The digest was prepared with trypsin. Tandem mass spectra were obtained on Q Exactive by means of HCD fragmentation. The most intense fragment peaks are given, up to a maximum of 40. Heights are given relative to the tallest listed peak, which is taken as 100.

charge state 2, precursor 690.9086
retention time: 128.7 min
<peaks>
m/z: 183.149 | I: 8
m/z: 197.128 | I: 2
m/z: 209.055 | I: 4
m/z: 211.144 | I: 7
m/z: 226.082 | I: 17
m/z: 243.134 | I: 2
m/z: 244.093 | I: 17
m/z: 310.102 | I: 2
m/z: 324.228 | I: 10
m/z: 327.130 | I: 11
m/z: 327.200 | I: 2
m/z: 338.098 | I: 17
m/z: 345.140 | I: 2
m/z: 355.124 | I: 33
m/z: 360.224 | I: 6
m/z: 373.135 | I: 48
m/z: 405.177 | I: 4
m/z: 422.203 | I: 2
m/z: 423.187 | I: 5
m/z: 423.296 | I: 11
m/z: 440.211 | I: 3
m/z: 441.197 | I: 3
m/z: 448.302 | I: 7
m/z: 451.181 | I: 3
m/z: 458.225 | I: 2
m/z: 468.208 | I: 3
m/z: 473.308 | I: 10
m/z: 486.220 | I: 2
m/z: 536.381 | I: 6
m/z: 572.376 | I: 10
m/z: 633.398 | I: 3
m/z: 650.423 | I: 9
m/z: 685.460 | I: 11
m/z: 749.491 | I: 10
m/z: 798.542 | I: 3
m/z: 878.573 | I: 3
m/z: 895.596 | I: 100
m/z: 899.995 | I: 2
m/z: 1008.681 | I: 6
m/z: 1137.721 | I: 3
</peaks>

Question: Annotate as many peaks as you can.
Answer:
y3 +NVK 360.224
y4 +L 473.308
y5 +V 572.376
y6 +I 685.460
y7 +I 798.542
y8 +P 895.596
y8(2+) 448.302
y9 +I 1008.681
y10 +E 1137.721
b2 +EN 244.093
b3 +E 373.135
b4 +I 486.220
y8-17 878.573
b2-18 226.082
b3-18 355.124
b4-18 468.208
a3 345.140
a4 458.225
int(IP-28) 183.149
int(IP) 211.144
int(EI) 243.134
int(IPI) 324.228
int(VLN) 327.200
int(PIIV) 423.296
int(PIIVL) 536.381
int(PIIVLN) 650.423

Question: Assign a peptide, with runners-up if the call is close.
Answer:
1) ENEIPIIVLNVK	0.99

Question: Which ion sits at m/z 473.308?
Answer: At m/z 473.308 the ion is y4, which denotes the last 4 residues (LNVK), charge 1+.